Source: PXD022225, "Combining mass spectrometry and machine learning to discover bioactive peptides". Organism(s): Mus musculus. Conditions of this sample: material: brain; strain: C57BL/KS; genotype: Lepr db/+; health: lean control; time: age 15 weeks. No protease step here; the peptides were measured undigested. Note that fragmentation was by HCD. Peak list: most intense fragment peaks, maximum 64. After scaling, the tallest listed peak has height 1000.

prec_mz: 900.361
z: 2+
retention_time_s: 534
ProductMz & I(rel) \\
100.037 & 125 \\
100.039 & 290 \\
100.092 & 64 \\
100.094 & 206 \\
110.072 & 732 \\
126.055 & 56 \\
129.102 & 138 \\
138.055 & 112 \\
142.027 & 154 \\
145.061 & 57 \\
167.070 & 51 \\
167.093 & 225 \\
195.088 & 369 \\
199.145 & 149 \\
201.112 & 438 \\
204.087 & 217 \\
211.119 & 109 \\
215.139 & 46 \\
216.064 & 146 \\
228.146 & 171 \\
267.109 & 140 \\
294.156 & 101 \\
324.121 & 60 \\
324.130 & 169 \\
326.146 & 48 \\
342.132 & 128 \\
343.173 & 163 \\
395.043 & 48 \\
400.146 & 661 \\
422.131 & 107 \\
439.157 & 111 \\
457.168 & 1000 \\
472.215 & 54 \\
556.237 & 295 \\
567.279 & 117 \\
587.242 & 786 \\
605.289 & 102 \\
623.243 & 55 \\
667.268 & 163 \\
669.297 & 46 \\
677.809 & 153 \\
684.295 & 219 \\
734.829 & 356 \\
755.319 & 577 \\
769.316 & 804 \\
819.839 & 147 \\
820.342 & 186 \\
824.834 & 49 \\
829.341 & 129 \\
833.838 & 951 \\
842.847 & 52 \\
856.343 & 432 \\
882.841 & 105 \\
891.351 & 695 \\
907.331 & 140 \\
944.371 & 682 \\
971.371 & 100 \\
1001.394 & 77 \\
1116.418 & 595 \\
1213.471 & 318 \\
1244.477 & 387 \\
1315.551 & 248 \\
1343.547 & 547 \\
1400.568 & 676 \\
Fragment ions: [(110.072, "imm H"), (167.093, "int. GH-28"), (195.088, "int. GH"), (211.119, "b2-17"), (228.146, "b2"), (267.109, "int. HE"), (294.156, "int. VGH"), (324.130, "int. GHE"), (326.146, "b3-17"), (343.173, "b3"), (400.146, "y3"), (439.157, "y4-18"), (457.168, "y4"), (472.215, "b4"), (556.237, "y5"), (587.242, "b5"), (667.268, "y6-17"), (684.295, "y6"), (769.316, "b15^2"), (824.834, "b16-18^2"), (829.341, "b8"), (833.838, "b16^2"), (856.343, "y8"), (891.351, "precursor-18^2"), (944.371, "b9"), (971.371, "y9"), (1001.394, "b10"), (1116.418, "b11"), (1213.471, "y12"), (1244.477, "b12"), (1315.551, "a13"), (1343.547, "b13"), (1400.568, "b14")]
Ranked matches:
  ARDEDGGQDGDQVGHED [99%]
Molecular formula: C68H102N24O34; Intensity explained: 73%; Bond coverage: 13 of 16; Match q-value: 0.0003; Protein: Proenkephalin-B (Pdyn, O35417); Measured neutral mass: 1798.707 Da; Order taken from the database: A1-R2, G6-Q8